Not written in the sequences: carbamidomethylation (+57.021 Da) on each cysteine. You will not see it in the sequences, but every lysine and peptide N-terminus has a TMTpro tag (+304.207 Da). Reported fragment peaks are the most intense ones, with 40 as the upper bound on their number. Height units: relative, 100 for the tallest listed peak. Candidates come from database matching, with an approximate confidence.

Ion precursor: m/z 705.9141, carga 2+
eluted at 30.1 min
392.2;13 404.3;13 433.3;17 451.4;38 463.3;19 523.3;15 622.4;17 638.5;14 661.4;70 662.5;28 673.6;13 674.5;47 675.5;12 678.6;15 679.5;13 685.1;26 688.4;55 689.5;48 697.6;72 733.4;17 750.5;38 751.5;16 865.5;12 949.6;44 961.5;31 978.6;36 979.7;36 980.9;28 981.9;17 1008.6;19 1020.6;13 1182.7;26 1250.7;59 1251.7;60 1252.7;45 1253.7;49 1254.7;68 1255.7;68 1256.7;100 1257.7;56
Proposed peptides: {"QLDQGNK": "almost certain"}
Modified residues: only the fixed ones
Precursor mass error: +0.9 ppm
Share of listed intensity explained: 21%
Backbone bonds with an ion: 5 of 6
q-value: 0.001
Taxon: Homo sapiens
Order not fixed by the main ion series: G5-N6
Interpreted peaks:
392.2;13 [unassigned] 404.3;13 [unassigned] 433.3;17 [b1] 451.4;38 [y1] 463.3;19 [unassigned] 523.3;15 [unassigned] 622.4;17 [y3] 638.5;14 [unassigned] 661.4;70 [b3] 662.5;28 [b3+i] 673.6;13 [unassigned] 674.5;47 [unassigned] 675.5;12 [unassigned] 678.6;15 [unassigned] 679.5;13 [unassigned] 685.1;26 [unassigned] 688.4;55 [unassigned] 689.5;48 [unassigned] 697.6;72 [unassigned] 733.4;17 [y4-NH3] 750.5;38 [y4] 751.5;16 [y4+i] 865.5;12 [y5] 949.6;44 [unassigned] 961.5;31 [unassigned] 978.6;36 [y6] 979.7;36 [unassigned] 980.9;28 [unassigned] 981.9;17 [unassigned] 1008.6;19 [unassigned] 1020.6;13 [unassigned] 1182.7;26 [unassigned] 1250.7;59 [unassigned] 1251.7;60 [unassigned] 1252.7;45 [unassigned] 1253.7;49 [unassigned] 1254.7;68 [unassigned] 1255.7;68 [unassigned] 1256.7;100 [unassigned] 1257.7;56 [unassigned]

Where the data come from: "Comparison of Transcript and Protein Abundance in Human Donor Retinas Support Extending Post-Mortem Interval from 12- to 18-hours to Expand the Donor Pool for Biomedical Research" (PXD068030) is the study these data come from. Sample source (organism): Homo sapiens. Retina punches were lysed in SDS/TEAB by bead beating and sonication, then S-Trap trypsin digested and TMTpro 16-plex labelled. The mixture was split into 20 online high-pH fractions, then run on low-pH 140-min RP LC on an Orbitrap Eclipse with SPS-MS3. Experimental condition: material: retina (macular punch inferior to fovea); mixed in multiplex: post-mortem interval 12 h and 18 h, 7 donors; fraction: high pH fraction 26% acetonitrile. Proteolytic enzyme: trypsin. Measured on Orbitrap Eclipse (CID). Fragment tolerance: 0.5 m/z.